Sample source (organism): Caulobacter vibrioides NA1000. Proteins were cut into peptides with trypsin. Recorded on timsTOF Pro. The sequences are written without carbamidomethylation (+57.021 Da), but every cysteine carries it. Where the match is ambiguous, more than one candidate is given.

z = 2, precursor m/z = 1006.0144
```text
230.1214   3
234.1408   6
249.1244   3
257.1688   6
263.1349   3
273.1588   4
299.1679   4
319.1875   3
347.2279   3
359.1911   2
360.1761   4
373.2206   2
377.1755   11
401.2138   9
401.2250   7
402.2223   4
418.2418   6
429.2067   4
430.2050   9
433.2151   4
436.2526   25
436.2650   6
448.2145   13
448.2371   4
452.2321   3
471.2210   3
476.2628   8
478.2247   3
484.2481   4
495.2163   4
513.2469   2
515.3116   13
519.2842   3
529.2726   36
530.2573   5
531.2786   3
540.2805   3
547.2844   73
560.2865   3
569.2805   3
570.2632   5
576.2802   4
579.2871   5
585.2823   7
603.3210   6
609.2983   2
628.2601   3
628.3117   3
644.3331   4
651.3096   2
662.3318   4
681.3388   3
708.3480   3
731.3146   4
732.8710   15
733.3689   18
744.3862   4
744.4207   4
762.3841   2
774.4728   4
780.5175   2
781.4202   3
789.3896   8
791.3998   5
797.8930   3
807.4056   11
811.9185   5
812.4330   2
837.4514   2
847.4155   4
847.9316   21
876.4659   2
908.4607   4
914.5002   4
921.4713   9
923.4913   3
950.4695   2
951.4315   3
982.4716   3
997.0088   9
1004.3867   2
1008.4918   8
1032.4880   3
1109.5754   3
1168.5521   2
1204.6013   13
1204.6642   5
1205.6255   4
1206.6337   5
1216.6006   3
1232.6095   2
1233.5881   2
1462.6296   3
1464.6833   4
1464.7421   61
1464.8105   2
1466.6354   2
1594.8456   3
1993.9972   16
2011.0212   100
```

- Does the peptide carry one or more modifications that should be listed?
  No.

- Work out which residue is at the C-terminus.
  Lysine (K).

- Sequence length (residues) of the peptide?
  18 residues in total.

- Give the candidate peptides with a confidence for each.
  VAFTQPYPVTYNDPALSK [secure, 99%]

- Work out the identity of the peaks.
  234.1408 = y2, 347.2279 = y3, 515.3116 = y5, 744.3862 = y7, 1008.4918 = y9, 1204.6013 = y11, 1464.7421 = y13, 732.8710 = y13++, 847.4155 = y15++, 547.2844 = b5, 644.3331 = b6, 807.4056 = b7, 401.2138 = b4-H2O, 529.2726 = b5-H2O, 530.2573 = b5-NH3, 789.3896 = b7-H2O, 997.0088 = prec-H2O++, 448.2145 = int AFTQ, 478.2247 = int VTYN, 733.3689 = y13++ M+1